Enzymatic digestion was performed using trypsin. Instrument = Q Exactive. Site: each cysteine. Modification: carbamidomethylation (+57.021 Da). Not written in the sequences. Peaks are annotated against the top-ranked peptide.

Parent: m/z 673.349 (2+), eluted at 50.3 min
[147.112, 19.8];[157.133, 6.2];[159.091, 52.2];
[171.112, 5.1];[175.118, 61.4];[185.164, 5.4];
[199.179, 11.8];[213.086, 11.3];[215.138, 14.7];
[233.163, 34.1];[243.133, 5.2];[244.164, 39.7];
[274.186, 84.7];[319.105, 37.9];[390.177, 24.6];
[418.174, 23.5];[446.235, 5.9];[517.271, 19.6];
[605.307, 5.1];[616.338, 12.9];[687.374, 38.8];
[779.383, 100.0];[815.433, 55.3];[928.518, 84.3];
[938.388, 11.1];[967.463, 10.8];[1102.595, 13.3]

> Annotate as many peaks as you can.
m/z 171.11: int AV
m/z 175.12: y(1)
m/z 274.19: y(2)
m/z 319.11: b(3)
m/z 390.18: a(4)
m/z 418.17: b(4)
m/z 446.24: y(4)
m/z 517.27: y(5)
m/z 616.34: y(6)
m/z 687.37: y(7)
m/z 815.43: y(8)
m/z 928.52: y(9)

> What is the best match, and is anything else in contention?
1. GM(ox)NVLQAVAGDVR [secure]

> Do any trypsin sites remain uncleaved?
Missed cleavages: none.

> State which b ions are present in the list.
b3 and b4.

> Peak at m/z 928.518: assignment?
The ion y(9) accounts for m/z 928.518: the last 9 residues (LQAVAGDVR), charge 1+.

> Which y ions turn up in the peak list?
y1, y2, y4, y5, y6, y7, y8 and y9.